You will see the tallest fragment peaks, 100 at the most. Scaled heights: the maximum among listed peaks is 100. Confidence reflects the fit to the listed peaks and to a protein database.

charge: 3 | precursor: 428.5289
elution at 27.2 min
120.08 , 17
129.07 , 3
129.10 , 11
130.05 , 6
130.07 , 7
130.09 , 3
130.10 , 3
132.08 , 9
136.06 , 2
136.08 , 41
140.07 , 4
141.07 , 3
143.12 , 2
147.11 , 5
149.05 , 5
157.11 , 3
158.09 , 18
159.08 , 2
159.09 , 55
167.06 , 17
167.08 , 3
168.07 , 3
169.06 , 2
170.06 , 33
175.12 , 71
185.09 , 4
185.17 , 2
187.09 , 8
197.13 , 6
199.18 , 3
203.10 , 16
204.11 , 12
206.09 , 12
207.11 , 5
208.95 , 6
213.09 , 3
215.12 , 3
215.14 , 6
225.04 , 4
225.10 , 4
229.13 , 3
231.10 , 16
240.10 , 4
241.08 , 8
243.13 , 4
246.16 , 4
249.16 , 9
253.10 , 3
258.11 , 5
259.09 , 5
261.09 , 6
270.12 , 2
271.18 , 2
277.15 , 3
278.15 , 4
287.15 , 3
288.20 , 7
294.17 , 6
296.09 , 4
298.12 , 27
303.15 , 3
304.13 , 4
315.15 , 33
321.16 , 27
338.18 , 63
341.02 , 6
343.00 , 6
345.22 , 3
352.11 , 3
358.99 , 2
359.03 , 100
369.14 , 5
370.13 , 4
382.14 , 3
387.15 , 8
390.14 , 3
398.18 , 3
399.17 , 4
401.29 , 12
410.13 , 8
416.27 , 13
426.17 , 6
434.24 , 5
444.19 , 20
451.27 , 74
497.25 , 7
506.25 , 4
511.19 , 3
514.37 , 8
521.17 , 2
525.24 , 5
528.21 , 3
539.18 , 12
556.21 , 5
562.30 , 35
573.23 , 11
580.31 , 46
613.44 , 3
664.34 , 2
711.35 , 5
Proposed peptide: WQEEMELYR
ID confidence: 99%
Modifications: none | Calculated mass: 1282.5652 Da | Precursor mass error: -0.3 ppm | Share of listed intensity explained: 56% | Protein's organism: Homo sapiens | Measured neutral mass: 1282.565 Da | Residues the ladder does not order: W1-Q2
Assignments:
imm Y	136.08
y1-18	157.11
y1-17	158.09
imm W	159.09
y1	175.12
int. EL-28	215.14
int. EE-28	231.10
int. QE-18	240.10
int. EE-18	241.08
int. EL	243.13
int. LY-28	249.16
int. QE	258.11
int. EE	259.09
int. EM	261.09
int. LY	277.15
a2	287.15
b2-17	298.12
b2	315.15
y2-17	321.16
y2	338.18
int. QEE-18	369.14
int. QEE	387.15
y3-17	434.24
b3	444.19
y3	451.27
b4-17	556.21
y4-18	562.30
b4	573.23
y4	580.31
y5	711.35

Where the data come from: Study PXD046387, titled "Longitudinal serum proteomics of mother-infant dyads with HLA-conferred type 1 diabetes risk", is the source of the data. The specimen is from Homo sapiens. Recorded for this sample: material: serum; clinical group: HLA-conferred type 1 diabetes risk. Protein cleavage by trypsin. Spectra were recorded on Q Exactive HF using HCD fragmentation.